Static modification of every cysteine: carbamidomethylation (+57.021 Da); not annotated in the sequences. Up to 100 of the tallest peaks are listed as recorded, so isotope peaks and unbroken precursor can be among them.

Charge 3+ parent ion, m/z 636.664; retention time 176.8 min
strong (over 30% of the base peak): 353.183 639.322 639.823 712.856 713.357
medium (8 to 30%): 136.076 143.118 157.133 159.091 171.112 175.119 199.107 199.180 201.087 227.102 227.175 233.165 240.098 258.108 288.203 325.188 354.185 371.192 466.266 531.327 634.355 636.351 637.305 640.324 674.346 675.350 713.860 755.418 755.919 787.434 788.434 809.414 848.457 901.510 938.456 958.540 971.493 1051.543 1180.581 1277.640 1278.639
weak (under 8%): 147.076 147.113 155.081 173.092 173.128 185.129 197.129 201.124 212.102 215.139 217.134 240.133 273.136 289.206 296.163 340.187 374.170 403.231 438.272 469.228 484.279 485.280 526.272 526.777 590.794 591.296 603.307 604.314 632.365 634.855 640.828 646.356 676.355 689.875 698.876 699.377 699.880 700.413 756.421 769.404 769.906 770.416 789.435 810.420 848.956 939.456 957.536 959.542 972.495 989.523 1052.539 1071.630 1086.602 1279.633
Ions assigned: [(175.119, "y1 +R"), (403.231, "y3 +ID"), (531.327, "y4 +K"), (646.356, "y5 +D"), (809.414, "y6 +Y"), (938.456, "y7 +E"), (1051.543, "y8 +L"), (526.272, "y8(2+)"), (1180.581, "y9 +E"), (590.794, "y9(2+)"), (1277.640, "y10 +P"), (639.322, "y10(2+)"), (712.856, "y11(2+) +F"), (769.404, "y12(2+) +I"), (258.108, "b2 +EQ"), (371.192, "b3 +I"), (484.279, "b4 +I"), (240.098, "b2-H2O"), (353.183, "b3-H2O"), (466.266, "b4-H2O"), (199.107, "PE-CO internal"), (199.180, "II-CO internal"), (227.102, "PE internal"), (227.175, "II internal"), (340.187, "PEL internal"), (374.170, "FPE internal"), (469.228, "PELE internal"), (136.076, "Y immonium"), (354.185, "b3-H2O 13C"), (526.777, "y8(2+) 13C"), (591.296, "y9(2+) 13C"), (639.823, "y10(2+) 13C"), (640.324, "y10(2+) 13C2"), (640.828, "y10(2+) 13C3"), (713.357, "y11(2+) 13C"), (713.860, "y11(2+) 13C2"), (769.906, "y12(2+) 13C"), (810.420, "y6 13C"), (939.456, "y7 13C"), (1052.539, "y8 13C"), (1278.639, "y10 13C"), (1279.633, "y10 13C2")]
Rank 1: EQIIFPELEYDKIDR (secure, 98%)
Modified residues: none
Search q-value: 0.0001
Observed mass: 1906.970 Da
Stretches of unproven order: E1-Q2, I13-D14
Probable second peptide in the scan: EALGLLAEADLR (2+, m/z 635.85): b2 201.087, y2 288.203, y5 603.307, y6 674.346, y7 787.434, y9 957.536

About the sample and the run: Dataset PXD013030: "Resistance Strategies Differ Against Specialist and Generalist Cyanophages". Sample details: organism: Synechococcus; treatment: cyanophage infection. The digesting enzyme was trypsin. Mass spectrometer: Q Exactive. Fragmentation method: HCD.